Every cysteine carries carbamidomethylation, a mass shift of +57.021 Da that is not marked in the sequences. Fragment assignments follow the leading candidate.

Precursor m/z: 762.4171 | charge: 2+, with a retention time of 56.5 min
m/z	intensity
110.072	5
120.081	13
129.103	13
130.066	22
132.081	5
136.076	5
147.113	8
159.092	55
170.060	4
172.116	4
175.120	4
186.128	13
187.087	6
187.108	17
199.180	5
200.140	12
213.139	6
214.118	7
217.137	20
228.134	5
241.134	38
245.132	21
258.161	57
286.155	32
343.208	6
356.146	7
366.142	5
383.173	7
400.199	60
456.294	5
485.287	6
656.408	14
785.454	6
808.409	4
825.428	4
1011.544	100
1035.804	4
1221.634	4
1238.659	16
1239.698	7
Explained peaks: 187.108 y2, 343.208 y3, 456.294 y4, 656.408 y6, 785.454 y7, 1011.544 y9, 1238.659 y11, 286.155 b2, 400.199 b3, 1221.634 y11-NH3, 383.173 b3-NH3, 258.161 a2, 200.140 int(NL-CO), 214.118 int(VN), 228.134 int(NL), 356.146 int(PEE), 159.092 immonium W
Likeliest peptide: WVNLPEESLLRPA [0.99]
PTMs: none; Calculated mass: 1522.8144 Da; Error: +3.5 ppm; Share of listed intensity explained: 65%; Backbone bonds with an ion: 8 of 12; Protein: Beta-1,4-glucuronyltransferase 1 (B4GAT1, O43505); Position in protein: 304-316; Neutral mass: 1522.820 Da; Residues whose order the peaks leave open: W1-V2, P5-E6, S8-L9, P12-A13

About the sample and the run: Source species: Homo sapiens. The data were collected using HCD fragmentation.